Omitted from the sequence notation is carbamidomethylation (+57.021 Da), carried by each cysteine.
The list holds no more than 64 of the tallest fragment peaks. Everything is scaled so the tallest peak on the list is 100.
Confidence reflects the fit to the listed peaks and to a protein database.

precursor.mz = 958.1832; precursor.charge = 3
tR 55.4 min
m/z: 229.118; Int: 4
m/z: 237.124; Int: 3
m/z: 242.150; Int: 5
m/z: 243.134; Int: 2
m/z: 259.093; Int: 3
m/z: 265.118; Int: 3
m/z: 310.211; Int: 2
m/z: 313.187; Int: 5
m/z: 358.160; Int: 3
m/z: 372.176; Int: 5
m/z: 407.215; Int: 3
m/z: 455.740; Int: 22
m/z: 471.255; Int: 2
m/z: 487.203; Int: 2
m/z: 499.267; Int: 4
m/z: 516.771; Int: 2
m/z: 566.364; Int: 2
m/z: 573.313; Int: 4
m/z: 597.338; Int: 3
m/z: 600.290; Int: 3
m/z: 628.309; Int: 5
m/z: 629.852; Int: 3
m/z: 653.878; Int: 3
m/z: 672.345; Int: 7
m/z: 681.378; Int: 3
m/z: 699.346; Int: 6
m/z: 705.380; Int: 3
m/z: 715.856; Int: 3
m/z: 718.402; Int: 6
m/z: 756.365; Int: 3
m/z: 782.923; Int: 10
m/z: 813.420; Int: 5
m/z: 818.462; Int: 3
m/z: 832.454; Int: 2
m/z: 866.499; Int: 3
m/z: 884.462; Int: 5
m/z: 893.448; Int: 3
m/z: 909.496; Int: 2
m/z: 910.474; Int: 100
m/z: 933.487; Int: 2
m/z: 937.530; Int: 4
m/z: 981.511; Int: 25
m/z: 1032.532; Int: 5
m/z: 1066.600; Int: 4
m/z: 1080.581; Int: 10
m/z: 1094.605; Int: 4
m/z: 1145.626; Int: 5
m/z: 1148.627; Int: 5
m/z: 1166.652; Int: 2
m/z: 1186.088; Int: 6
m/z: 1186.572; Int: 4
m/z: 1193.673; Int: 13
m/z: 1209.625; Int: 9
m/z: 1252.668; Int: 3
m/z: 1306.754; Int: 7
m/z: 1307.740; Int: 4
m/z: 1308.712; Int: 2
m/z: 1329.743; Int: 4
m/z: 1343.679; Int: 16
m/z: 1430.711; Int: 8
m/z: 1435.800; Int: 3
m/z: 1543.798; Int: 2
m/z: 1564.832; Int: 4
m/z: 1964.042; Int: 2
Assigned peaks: 229.118 (internal EV) | 242.150 (b3) | 243.134 (internal IE) | 259.093 (internal EE) | 310.211 (internal PLV) | 313.187 (b4) | 358.160 (internal EEV) | 372.176 (internal IEE) | 407.215 (y7(2+)) | 455.740 (y8(2+)) | 487.203 (internal EEVE) | 499.267 (b5) | 597.338 (b12(2+)) | 628.309 (b6) | 653.878 (b13(2+)) | 681.378 (internal PLVIEE) | 699.346 (b7) | 718.402 (b14(2+)) | 756.365 (b8) | 782.923 (b15(2+)) | 813.420 (y7) | 832.454 (b16(2+)) | 884.462 (b9) | 893.448 (y8-NH3) | 910.474 (y8) | 981.511 (b10) | 1066.600 (a11) | 1080.581 (y10) | 1094.605 (b11) | 1193.673 (b12) | 1209.625 (y11) | 1306.754 (b13) | 1435.800 (b14) | 1564.832 (b15)
Candidate: AAVAWEAGKPLVIEEVEVAPPQANEVR
Match probability: 0.99
Mods: none; Calculated monoisotopic mass: 2871.5131 Da; Mass error: +5.1 ppm; Cleavages seen: 17 of 26; Residues the ladder does not order: A1-V3, V18-A19, P21-R27

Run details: Proteins were proteolysed with trypsin. Measured on Q Exactive HF.